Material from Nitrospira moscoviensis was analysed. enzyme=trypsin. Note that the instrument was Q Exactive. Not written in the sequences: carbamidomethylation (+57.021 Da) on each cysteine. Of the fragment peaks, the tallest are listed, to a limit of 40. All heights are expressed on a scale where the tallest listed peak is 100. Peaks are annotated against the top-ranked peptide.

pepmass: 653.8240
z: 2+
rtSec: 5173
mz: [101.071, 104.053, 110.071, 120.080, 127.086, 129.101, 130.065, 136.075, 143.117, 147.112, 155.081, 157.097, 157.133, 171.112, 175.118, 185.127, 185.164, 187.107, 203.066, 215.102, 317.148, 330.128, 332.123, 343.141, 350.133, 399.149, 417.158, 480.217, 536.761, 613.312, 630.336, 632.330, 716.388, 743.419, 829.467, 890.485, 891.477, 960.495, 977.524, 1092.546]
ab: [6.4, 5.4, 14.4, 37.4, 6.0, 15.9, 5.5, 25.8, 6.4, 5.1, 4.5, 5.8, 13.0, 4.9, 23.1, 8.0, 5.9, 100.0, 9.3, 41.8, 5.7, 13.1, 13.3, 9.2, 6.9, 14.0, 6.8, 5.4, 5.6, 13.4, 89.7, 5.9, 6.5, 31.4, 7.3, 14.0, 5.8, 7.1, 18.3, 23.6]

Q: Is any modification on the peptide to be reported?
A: No modifications to list.

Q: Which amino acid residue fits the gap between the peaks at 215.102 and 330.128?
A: The separation is 115.026, consistent with aspartate (D) at residue mass 115.027.

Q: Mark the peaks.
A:
104.053: imm. M
120.080: imm. F
175.118: y1
187.107: a2
203.066: int(DS)
215.102: b2
330.128: b3
332.123: int(DSF-H2O)
343.141: int(PMN)
350.133: int(DSF)
399.149: b4-H2O
417.158: b4
613.312: y5-NH3
630.336: y5
743.419: y6
890.485: y7
960.495: y8-NH3
977.524: y8
1092.546: y9

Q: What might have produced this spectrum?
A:
#1 DVDSFLPMNLR (very high)

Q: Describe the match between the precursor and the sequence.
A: Calculated m/z 653.8266 implies an error of -4.0 ppm.

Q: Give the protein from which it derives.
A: Uncharacterized protein (NITMOv2_1370, A0A0K2GB31), residues 105 to 115.